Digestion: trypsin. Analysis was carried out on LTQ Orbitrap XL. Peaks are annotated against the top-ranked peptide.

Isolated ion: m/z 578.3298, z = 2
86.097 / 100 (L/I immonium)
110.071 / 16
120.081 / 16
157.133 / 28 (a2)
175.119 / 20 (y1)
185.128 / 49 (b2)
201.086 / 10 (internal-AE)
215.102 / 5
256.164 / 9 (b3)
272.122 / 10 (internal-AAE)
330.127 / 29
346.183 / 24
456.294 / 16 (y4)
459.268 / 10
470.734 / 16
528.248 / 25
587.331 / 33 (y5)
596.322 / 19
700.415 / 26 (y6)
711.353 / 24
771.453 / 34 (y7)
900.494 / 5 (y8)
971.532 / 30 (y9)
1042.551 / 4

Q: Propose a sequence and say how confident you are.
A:
- IAAEALMAPIR | 0.99